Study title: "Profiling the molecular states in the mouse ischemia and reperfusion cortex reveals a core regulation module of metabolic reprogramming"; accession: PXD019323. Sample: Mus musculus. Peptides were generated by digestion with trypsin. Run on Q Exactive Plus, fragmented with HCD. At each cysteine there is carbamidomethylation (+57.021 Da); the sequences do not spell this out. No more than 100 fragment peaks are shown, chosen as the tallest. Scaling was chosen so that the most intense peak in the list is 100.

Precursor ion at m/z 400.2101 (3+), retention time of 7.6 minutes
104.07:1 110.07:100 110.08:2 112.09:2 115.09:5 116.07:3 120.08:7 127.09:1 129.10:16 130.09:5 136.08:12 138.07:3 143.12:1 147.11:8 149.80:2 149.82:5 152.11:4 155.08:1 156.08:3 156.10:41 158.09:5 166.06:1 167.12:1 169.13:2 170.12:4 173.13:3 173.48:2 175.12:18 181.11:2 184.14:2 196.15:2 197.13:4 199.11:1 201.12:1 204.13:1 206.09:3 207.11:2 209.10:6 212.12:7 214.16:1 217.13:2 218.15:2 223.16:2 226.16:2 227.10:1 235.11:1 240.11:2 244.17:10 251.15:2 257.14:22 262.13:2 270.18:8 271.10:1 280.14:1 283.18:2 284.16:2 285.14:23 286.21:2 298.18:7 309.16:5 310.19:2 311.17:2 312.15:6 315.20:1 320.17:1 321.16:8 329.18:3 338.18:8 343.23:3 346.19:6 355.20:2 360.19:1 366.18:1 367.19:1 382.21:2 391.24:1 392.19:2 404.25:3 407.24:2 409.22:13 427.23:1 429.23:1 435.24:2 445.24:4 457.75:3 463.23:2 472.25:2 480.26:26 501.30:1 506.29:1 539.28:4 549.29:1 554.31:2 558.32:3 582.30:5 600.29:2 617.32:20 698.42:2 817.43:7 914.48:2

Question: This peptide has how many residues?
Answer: 9 residues.

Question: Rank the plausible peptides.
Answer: HFPK[+72.0211]HAAYR
Confidence: 90%
Lower-ranked matches: none close

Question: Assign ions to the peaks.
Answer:
110.07 → imm(H)
112.09 → imm(R-NH3)
120.08 → imm(F)
136.08 → imm(Y)
158.09 → y1-NH3
175.12 → y1
181.11 → internal HA-CO
207.11 → internal AY-CO
209.10 → internal HA
235.11 → internal AY
257.14 → a2
270.18 → internal PK[+72.0211]-CO
280.14 → internal HAA
285.14 → b2
298.18 → internal PK[+72.0211]
309.16 → y5 2+
320.17 → y2-H2O
321.16 → y2-NH3
338.18 → y2
360.19 → b5 2+
392.19 → y3-NH3
409.22 → y3
435.24 → internal PK[+72.0211]H
445.24 → internal FPK[+72.0211]
457.75 → y7 2+
463.23 → y4-NH3
480.26 → y4
554.31 → a4
582.30 → b4
600.29 → y5-NH3
617.32 → y5
817.43 → y6
914.48 → y7